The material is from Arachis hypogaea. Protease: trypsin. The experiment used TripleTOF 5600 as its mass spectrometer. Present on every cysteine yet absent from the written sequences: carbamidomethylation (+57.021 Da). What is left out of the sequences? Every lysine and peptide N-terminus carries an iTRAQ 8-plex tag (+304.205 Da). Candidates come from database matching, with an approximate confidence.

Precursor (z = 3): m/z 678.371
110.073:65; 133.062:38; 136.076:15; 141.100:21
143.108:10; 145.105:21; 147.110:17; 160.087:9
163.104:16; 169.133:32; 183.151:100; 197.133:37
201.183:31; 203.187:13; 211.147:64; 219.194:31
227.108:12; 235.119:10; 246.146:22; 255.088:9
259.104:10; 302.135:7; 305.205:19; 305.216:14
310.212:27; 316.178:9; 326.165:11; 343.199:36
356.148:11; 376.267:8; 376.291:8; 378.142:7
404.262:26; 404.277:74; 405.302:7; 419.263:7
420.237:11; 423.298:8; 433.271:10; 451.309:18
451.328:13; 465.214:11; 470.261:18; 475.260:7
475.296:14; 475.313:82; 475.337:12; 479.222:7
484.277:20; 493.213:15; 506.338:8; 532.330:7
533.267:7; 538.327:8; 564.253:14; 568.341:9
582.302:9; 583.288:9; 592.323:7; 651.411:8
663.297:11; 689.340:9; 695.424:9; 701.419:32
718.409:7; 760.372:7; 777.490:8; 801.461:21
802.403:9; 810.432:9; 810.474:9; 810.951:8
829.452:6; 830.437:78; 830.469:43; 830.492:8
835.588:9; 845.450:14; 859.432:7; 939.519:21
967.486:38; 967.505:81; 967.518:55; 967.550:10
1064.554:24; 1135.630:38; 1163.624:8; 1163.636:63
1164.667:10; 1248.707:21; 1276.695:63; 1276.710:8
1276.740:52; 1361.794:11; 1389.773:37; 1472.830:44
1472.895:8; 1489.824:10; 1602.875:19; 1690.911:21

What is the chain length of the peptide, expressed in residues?
It contains 16 residues.

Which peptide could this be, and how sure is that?
VAPEEHPVLLTEAPLN
Assignment confidence: 99%

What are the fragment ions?
imm H (110.073), y1 (133.062), y2 (246.146), int. TEA (302.135), int. PVL (310.212), y3-NH3 (326.165), y3 (343.199), int. PEE (356.148), a1 (376.291), b1 (404.277), int. PVLL (423.298), b6-H2O^2+ (475.260), b2 (475.313), b4 (701.419), b12-H2O^2+ (801.461), b5 (830.469), a6 (939.519), b6 (967.518), b7 (1064.554), b8 (1163.636), b9 (1276.710), b11-H2O (1472.830), b13 (1690.911)

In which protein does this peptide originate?
Actin (Ahy_A10g048551, A0A445B5F8), residues 98 to 113 (not unique: other genes encoding it, 12).

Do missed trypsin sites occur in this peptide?
Missed cleavages: none.